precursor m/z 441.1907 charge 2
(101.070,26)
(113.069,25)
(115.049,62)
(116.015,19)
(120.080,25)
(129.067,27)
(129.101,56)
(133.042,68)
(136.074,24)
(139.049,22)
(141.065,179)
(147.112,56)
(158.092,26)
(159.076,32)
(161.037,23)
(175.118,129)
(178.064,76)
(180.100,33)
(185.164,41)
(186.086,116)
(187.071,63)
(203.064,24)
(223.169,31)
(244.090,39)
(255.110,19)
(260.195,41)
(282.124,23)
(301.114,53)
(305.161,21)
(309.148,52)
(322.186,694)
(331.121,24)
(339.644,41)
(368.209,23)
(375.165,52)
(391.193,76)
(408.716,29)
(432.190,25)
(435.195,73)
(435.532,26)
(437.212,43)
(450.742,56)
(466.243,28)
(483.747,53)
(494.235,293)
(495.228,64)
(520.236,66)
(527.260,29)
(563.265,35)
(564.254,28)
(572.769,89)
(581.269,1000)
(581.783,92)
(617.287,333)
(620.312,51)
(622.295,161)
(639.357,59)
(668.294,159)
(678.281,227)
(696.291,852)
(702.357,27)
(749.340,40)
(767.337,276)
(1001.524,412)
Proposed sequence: GGADSGDFR
Match probability: 99%
Formula: C35H52N12O15; Precursor error: -0.8 ppm; Cleavages seen: 7 of 8; Protein: DnaJ-like-2, isoform A (Droj2, Q9VFV9); Location: 75-83; Species: Drosophila melanogaster; Precursor neutral mass: 880.367 Da
Marked peaks: 101.070 internal-GA-CO, 115.049 b(2), 120.080 imm. F, 129.067 internal-GA, 158.092 a(3), 159.076 internal-AD-CO, 175.118 y(1), 186.086 b(3), 187.071 internal-AD, 203.064 internal-DS, 244.090 internal-GAD, 301.114 b(4), 305.161 y(2)-NH3, 322.186 y(2), 331.121 internal-GADS, 339.644 y(6)-H2O²⁺, 375.165 y(7)-H2O²⁺, 432.190 precursor-H2O²⁺, 437.212 y(3), 494.235 y(4), 563.265 y(5)-H2O, 581.269 y(5), 678.281 y(6)-H2O, 696.291 y(6), 767.337 y(7)

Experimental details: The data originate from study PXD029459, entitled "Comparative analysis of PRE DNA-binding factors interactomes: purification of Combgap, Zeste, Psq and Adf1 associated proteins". The sample was prepared from Drosophila melanogaster. Conditions of this sample: strain: S2 cells; material: nuclear extract; extract: immunoprecipitation eluate. Peptides were produced with trypsin as the protease. Acquisition instrument: Orbitrap Fusion Lumos.